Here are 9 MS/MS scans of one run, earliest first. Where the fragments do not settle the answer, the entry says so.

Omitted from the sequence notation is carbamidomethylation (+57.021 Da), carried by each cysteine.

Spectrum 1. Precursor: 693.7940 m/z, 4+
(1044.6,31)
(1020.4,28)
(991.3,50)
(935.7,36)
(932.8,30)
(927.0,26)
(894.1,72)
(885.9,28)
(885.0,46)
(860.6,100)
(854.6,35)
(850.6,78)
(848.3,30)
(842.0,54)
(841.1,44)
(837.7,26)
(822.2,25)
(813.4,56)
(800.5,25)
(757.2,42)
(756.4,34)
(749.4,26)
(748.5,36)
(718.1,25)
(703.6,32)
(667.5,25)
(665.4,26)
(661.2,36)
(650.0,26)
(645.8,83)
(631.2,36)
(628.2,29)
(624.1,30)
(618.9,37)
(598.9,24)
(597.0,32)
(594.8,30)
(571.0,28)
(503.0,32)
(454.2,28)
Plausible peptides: {"GHYESGSGQTS[Dehydrated]GFGQHESGSGQSSGYSK": "45%", "GHYESGSGQT[Dehydrated]SGFGQHESGSGQSSGYSK": "20%", "GHYESGS[Dehydrated]GQTSGFGQHESGSGQSSGYSK": "5%", "GHYES[Dehydrated]GSGQTSGFGQHESGSGQSSGYSK": "5%", "other": "25%"}
Explained peaks for the leading candidate:
850.6,y17 2+
813.4,y8
885.0,y18 2+
748.5,y15 2+
631.2,b6
935.7,y19 2+
756.4,y7
503.0,b10 2+
1044.6,y11
624.1,y19 3+
628.2,y6
454.2,y4
800.5,b16 2+
822.2,y16 2+
718.1,b7

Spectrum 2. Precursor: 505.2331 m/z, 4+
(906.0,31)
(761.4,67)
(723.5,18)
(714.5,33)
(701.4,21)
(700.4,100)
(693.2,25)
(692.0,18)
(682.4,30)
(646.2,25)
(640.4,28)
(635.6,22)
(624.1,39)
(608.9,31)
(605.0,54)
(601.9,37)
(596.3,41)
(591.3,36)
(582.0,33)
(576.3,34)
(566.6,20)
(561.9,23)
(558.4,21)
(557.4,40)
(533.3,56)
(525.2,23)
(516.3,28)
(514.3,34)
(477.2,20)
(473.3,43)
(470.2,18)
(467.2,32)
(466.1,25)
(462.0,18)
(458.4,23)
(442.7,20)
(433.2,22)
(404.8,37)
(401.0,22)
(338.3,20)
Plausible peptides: {"HMPETAAAMFSSRDFYR with an M+1 precursor": "99%"}
Share of listed intensity explained: 18%
Protein: Dynein axonemal heavy chain 9 (DNAH9, Q9NYC9)
Protein's organism: Homo sapiens
Explained peaks:
605.0,y9 2+
473.3,b13 3+
596.3,b5
640.4,y10 2+
338.3,y2
477.2,b4-H2O
462.0,b9-H2O 2+

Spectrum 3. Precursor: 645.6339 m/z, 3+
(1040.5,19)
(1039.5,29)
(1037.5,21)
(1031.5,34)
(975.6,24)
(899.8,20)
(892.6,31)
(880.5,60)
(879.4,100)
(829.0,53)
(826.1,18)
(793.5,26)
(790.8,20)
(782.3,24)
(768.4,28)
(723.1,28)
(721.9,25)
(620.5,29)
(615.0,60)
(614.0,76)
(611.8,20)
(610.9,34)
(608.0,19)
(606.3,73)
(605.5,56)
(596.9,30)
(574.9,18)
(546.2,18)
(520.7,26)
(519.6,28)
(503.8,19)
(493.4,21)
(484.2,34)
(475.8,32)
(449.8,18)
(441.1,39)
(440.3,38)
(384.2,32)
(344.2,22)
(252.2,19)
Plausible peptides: {"HTASAWLMSAPNSGPHN[Deamidated]R": "50%", "HTASAWLMSAPN[Deamidated]SGPHNR": "15%", "other": "35%"}
Explained peaks for the leading candidate:
879.4,y8
880.5,y8 iso1
440.3,y8 2+
384.2,b7 2+
475.8,y9 2+
519.6,y10 2+ or b10-H2O 2+
782.3,y7
493.4,b9 2+
1037.5,y10
899.8,y17 2+
449.8,b8 2+

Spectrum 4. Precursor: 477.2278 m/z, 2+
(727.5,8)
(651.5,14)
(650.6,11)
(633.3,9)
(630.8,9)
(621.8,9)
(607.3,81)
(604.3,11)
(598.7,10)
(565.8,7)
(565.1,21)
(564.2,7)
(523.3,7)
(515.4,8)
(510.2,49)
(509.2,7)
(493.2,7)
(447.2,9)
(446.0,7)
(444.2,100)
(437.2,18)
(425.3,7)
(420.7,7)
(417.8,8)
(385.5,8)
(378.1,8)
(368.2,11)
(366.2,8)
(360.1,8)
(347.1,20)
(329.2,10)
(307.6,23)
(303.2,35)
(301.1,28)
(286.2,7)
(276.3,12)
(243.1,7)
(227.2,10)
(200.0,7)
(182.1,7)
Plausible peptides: {"[Formyl]-NGFYPATR": "85%", "other": "15%"}
Precursor mass error: +0.8 ppm
Share of listed intensity explained: 46%
Protein: Complement factor H (CFH, P08603)
Protein's organism: Homo sapiens
Explained peaks:
444.2,y4
607.3,y5
510.2,b4
347.1,b3 or y3
276.3,y2
329.2,b3-H2O or y3-H2O
182.1,b2-H2O
493.2,b4-NH3
200.0,b2

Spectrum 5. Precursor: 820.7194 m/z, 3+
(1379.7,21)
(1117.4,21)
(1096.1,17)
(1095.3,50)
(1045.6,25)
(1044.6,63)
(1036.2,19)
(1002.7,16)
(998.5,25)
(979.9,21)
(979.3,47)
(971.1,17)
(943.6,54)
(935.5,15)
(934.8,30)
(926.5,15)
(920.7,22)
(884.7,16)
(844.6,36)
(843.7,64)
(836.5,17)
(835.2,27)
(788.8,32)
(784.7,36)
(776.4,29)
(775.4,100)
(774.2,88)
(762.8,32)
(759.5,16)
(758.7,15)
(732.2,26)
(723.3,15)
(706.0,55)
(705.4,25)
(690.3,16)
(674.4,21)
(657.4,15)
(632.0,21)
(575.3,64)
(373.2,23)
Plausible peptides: {"[Formyl]-RQECSIPVCGQDQVTVAMTPR": "40%", "other": "60%"}
Explained peaks:
775.4,y7
575.3,y5
843.7,b14 2+
1044.6,b18 2+
943.6,b16 2+
1095.3,b19 2+
979.3,b17 2+
776.4,y7 iso1
732.2,y13 2+
998.5,b8
373.2,y3
674.4,y6
1002.7,y9
657.4,y6-NH3

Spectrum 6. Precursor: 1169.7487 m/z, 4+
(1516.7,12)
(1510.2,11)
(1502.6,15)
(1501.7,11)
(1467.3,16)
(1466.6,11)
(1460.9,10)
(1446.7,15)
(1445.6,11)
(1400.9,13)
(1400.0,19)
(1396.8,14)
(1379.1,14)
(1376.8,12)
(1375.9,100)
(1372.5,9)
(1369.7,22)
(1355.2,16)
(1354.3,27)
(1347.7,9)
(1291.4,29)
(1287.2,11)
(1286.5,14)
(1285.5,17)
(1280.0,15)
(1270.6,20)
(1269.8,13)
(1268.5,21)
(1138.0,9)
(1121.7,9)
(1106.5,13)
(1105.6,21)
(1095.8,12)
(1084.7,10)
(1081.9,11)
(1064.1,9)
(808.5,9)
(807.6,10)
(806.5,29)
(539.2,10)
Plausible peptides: {"MFTTAPDQVDKEDEDFQESNKMHSM[Oxidation]NGFMYGNQPGLTMCK with an M+1 precursor": "20%", "MFTTAPDQVDKEDEDFQESNKM[Oxidation]HSMNGFMYGNQPGLTMCK with an M+1 precursor": "20%", "MFTTAPDQVDKEDEDFQESNKMHSMNGFM[Oxidation]YGNQPGLTMCK with an M+1 precursor": "10%", "other": "50%"}
Explained peaks for the leading candidate:
806.5,y7
1105.6,y10
1268.5,y11
1466.6,y38 3+
539.2,y4
807.6,y7 iso1
1064.1,b18 2+

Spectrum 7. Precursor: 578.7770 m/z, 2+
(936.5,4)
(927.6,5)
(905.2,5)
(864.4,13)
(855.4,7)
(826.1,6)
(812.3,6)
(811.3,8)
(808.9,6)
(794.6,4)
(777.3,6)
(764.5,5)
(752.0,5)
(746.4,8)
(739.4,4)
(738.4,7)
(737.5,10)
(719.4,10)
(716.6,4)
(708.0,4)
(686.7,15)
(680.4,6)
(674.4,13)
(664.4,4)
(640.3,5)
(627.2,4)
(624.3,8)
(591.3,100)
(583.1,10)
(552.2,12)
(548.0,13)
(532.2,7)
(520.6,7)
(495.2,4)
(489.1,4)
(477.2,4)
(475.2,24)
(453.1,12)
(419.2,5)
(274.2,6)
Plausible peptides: {"[Formyl]-YTCLPGYVR": "85%", "other": "15%"}
Precursor mass error: +1.0 ppm
Share of listed intensity explained: 38%
Protein: C4b-binding protein alpha chain (C4BPA, P04003)
Protein's organism: Homo sapiens
Explained peaks:
591.3,y5
864.4,y7
453.1,b3
855.4,a7
274.2,y2
419.2,y3-H2O
477.2,y4-NH3

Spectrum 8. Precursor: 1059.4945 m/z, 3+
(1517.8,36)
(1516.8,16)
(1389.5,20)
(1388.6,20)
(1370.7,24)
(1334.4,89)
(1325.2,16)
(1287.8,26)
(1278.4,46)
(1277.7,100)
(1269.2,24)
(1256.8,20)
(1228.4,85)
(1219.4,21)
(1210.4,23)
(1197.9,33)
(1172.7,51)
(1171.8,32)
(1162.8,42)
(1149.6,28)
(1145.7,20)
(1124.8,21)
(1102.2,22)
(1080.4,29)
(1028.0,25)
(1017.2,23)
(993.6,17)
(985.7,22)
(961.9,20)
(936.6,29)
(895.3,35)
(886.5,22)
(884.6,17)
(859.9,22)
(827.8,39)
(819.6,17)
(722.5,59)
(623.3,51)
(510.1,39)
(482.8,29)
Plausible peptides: {"[Formyl]-CSPHLVLSALTSDNHGATYAFSGTHYWR": "85%", "other": "15%"}
Precursor mass error: +1.5 ppm
Share of listed intensity explained: 64%
Protein: Hemopexin (HPX, P02790)
Protein's organism: Homo sapiens
Explained peaks:
1277.7,y23 2+
1334.4,y24 2+
1228.4,y22 2+
722.5,b6
623.3,b5
1162.8,y21-H2O 2+
510.1,b4
827.8,y14 2+
895.3,b17 2+
1171.8,y21 2+
936.6,b18-H2O 2+
1287.8,y10
1370.7,y11-H2O
859.9,b16 2+
985.7,y17 2+
1219.4,y22-H2O 2+
1124.8,y9
1388.6,y11
1389.5,y11 iso1
819.6,y6
884.6,y15 2+
993.6,b9
1516.8,y13

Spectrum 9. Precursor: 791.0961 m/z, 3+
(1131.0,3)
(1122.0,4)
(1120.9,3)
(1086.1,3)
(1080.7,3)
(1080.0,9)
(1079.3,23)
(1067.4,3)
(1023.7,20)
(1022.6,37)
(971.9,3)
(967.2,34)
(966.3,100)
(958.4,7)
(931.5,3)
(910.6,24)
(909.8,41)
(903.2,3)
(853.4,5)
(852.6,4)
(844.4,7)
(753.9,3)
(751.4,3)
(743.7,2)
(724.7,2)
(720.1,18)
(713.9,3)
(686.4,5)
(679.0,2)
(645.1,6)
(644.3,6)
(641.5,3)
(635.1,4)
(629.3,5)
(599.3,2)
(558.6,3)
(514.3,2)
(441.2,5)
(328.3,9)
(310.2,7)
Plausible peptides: {"ITLIINW[Dioxidation]LQEALSSASLAHMK": "85%", "other": "15%"}
Precursor mass error: +2.0 ppm
Share of listed intensity explained: 62%
Protein: Apolipoprotein B-100 (APOB, P04114)
Protein's organism: Homo sapiens
Explained peaks:
966.3,y17 2+
909.8,y16 2+
1022.6,y18 2+
1079.3,y19 2+
720.1,y19 3+
328.3,b3
844.4,y8
310.2,b3-H2O
686.4,y6
441.2,b4
852.6,y15 2+
931.5,y9
558.6,y11 2+
599.3,y5

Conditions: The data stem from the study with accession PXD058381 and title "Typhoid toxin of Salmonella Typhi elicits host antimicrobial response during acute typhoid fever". The sample analysed here came from Homo sapiens. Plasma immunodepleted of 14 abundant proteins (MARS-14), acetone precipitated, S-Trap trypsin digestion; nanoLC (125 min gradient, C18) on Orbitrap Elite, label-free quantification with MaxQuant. Experimental condition: material: blood plasma, immunodepleted of 14 abundant proteins. Digest: trypsin. Acquisition: CID on LTQ Orbitrap Elite. MS2 resolution: low (0.5 m/z tolerance).